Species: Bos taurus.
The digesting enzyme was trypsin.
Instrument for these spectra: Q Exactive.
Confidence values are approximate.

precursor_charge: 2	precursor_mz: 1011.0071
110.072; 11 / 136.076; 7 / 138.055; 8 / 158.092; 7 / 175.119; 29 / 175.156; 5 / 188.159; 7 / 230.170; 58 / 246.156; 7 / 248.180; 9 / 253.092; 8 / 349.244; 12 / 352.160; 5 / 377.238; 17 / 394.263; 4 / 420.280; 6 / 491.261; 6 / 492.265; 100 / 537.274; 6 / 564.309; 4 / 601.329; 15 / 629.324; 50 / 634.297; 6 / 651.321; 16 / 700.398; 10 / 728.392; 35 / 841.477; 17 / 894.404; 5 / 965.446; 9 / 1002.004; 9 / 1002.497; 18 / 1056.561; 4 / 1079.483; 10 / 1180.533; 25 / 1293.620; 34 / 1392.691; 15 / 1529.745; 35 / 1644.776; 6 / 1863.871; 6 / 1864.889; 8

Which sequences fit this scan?
[TMT6plex]-FDHVITNANENYQAR (near certain, 99%)

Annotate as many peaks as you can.
  110.072 imm. H
  136.076 imm. Y
  158.092 y1-NH3
  175.119 y1
  230.170 cleaved tag
  246.156 y2
  253.092 int. DH
  349.244 a1
  352.160 int. DHV
  377.238 b1
  492.265 b2
  537.274 y4
  564.309 b8²⁺
  601.329 a3
  629.324 b3
  634.297 y5-NH3
  651.321 y5
  700.398 a4
  728.392 b4
  841.477 b5
  894.404 y7
  965.446 y8
  1002.004 prec-H2O²⁺
  1002.497 prec-NH3²⁺
  1056.561 b7
  1079.483 y9
  1180.533 y10
  1293.620 y11
  1392.691 y12
  1529.745 y13
  1644.776 y14

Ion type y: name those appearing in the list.
y1, y2, y4, y5, y7, y8, y9, y10, y11, y12, y13 and y14.